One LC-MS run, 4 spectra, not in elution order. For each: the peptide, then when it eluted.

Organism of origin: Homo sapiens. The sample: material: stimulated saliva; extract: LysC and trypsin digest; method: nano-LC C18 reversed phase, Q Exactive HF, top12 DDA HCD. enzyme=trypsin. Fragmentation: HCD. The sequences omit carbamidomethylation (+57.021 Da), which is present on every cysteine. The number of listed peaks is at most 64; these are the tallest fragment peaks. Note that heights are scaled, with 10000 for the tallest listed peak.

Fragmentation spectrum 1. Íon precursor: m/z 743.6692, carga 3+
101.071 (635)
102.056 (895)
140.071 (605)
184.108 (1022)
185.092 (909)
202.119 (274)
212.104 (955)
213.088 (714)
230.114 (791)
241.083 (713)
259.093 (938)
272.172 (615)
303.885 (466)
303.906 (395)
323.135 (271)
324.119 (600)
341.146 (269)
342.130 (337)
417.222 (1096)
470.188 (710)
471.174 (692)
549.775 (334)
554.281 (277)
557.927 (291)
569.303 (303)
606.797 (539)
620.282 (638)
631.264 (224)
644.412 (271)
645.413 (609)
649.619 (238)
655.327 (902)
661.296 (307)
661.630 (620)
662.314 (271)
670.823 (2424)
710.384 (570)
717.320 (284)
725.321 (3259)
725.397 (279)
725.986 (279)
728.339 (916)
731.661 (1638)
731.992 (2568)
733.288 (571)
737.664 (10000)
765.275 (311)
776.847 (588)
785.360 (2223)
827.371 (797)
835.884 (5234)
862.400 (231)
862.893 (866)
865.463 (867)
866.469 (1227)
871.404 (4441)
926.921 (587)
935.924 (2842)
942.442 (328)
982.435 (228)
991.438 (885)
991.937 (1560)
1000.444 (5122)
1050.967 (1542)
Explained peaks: 417.222: y4; 554.281: y5 +H; 655.327: y6 +T; 942.442: y9 +GTE; 549.775: y10 2+ +R; 606.797: y11 2+ +N; 670.823: y12 2+ +Q; 728.339: y13 2+ +D; 785.360: y14 2+ +N; 835.884: y15 2+ +T; 871.404: y16 2+ +A; 935.924: y17 2+ +E; 1000.444: y18 2+ +Q[Deamidated]; 1050.967: y19 2+ +T; 230.114: b2 +QT; 662.314: y12-NH3 2+; 776.847: y14-NH3 2+; 827.371: y15-NH3 2+; 862.400: y16-H2O 2+; 862.893: y16-NH3 2+; 926.921: y17-H2O 2+; 991.438: y18-H2O 2+; 991.937: y18-NH3 2+; 212.104: b2-H2O; 213.088: b2-NH3; 341.146: b3-H2O; 342.130: b3-NH3; 470.188: b4-H2O; 471.174: b4-NH3; 101.071: a1; 202.119: a2; 737.664: prec-H2O 3+; 241.083: internal Q[Deamidated]E-H2O; 259.093: internal Q[Deamidated]E; 102.056: imm E
Rank 1: QTQ[Deamidated]EATNDQNRGTETHGQGR 99%
tR = 16.0 min

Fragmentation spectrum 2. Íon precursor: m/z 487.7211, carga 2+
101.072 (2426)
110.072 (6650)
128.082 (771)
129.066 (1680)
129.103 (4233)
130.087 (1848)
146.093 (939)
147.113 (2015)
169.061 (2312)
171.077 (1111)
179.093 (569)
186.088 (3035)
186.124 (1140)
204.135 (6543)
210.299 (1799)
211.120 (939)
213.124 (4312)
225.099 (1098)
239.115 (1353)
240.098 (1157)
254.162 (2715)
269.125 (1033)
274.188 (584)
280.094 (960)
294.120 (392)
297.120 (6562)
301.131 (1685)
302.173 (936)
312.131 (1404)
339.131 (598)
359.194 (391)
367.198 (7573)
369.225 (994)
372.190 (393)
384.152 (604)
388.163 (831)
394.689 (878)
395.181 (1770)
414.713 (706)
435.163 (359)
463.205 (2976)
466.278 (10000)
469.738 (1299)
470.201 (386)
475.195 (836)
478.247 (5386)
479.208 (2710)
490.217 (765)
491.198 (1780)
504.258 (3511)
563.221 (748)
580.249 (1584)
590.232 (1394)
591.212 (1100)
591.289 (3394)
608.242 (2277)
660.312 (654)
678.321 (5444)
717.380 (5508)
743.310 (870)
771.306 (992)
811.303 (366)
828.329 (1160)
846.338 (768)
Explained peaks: 147.113: y1 +K; 204.135: y2 +G; 367.198: y3 +Y; 504.258: y4 +H; 591.289: y5 +S; 678.321: y6 +S; 169.061: b2 +[Gln->pyro-Glu]-QG; 297.120: b3 +Q; 384.152: b4 +S; 608.242: b6 +SH; 771.306: b7 +Y; 828.329: b8 +G; 129.103: y1-H2O; 130.087: y1-NH3; 186.124: y2-H2O; 660.312: y6-H2O; 394.689: y7-H2O 2+; 395.181: y7-NH3 2+; 280.094: b3-NH3; 590.232: b6-H2O; 591.212: b6-NH3; 811.303: b8-NH3; 269.125: a3; 580.249: a6; 743.310: a7; 479.208: prec-NH3 2+; 186.088: internal GQ; 225.099: internal SH; 294.120: internal SSH-H2O; 301.131: internal HY; 312.131: internal SSH; 388.163: internal SHY; 475.195: internal SSHY; 101.072: imm Q; 110.072: imm H
Rank 1: [Gln->pyro-Glu]-QGQSSHYGK 99%
tR = 18.9 min

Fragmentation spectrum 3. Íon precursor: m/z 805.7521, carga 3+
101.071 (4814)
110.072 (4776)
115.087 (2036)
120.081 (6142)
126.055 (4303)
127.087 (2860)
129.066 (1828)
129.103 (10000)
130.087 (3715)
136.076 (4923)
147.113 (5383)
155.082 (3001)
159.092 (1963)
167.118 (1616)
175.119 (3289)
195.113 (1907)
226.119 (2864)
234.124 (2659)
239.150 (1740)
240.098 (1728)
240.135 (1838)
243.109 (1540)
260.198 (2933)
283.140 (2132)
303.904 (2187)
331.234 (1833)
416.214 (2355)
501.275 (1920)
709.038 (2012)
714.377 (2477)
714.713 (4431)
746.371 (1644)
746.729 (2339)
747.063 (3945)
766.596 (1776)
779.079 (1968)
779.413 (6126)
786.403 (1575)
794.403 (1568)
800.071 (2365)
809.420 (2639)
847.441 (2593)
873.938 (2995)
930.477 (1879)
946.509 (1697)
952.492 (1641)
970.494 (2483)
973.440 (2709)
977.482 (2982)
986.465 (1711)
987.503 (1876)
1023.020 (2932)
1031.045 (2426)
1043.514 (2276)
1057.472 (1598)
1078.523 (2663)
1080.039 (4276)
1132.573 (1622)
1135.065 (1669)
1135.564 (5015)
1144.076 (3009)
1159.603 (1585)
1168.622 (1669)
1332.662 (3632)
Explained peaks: 147.113: y1 +K; 260.198: y2 +L; 331.234: y3 +A; 1132.573: y10; 1332.662: y12 +AE; 809.420: y15 2+ +TAI; 873.938: y16 2+ +Q[Deamidated]; 930.477: y17 2+ +L; 987.503: y18 2+ +N; 1023.020: y19 2+ +A; 1080.039: y20 2+ +N; 1144.076: y21 2+ +Q; 970.494: b9; 977.482: b18 2+; 1078.523: b20 2+ +MA; 1135.065: b21 2+ +L; 129.103: y1-H2O; 130.087: y1-NH3; 714.377: y13-H2O 2+; 1135.564: y21-NH3 2+; 239.150: b2-H2O; 240.135: b2-NH3; 120.081: b2-H2O 2+; 952.492: b9-H2O; 800.071: prec-NH3 3+; 101.071: imm Q
Rank 1: KQNANLQ[Deamidated]TAIAEAEQRGEMALK 98%
tR = 127.2 min

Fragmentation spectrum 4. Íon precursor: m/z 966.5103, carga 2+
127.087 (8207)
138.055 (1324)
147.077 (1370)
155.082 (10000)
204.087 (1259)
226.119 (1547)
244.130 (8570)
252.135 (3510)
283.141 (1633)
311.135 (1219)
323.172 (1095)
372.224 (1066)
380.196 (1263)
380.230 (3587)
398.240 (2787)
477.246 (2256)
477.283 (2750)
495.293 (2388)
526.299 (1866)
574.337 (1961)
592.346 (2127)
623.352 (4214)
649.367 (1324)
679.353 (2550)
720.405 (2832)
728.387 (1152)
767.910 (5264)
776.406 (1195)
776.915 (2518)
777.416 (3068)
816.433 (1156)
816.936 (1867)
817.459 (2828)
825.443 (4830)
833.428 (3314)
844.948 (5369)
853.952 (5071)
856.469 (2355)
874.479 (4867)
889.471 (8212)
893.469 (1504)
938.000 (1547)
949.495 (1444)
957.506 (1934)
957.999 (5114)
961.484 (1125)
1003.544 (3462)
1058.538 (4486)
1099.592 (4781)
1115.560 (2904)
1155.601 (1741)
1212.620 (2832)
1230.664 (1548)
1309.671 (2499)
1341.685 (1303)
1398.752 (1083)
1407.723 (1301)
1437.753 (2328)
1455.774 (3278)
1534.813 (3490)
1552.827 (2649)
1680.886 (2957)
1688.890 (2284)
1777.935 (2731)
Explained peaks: 398.240: y4; 495.293: y5 +P; 592.346: y6 +P; 649.367: y7 +G; 874.479: y9 +PQ; 1230.664: y13; 1455.774: y15 +PQ; 728.387: y15 2+; 1552.827: y16 +P; 776.915: y16 2+; 825.443: y17 2+ +P; 853.952: y18 2+ +G; 226.119: b2 +PQ; 283.141: b3 +G; 380.196: b4 +P; 477.246: b5 +P; 1058.538: b11; 1155.601: b12 +P; 380.230: y4-H2O; 1099.592: y11-NH3; 1341.685: y14-NH3; 816.936: y17-NH3 2+; 957.506: prec-H2O 2+; 957.999: prec-NH3 2+; 252.135: internal GPP; 323.172: internal PPQ; 777.416: y16 2+ iso1
Rank 1: PQGPPPQGGNKPQGPPPPGK 99%
tR = 39.3 min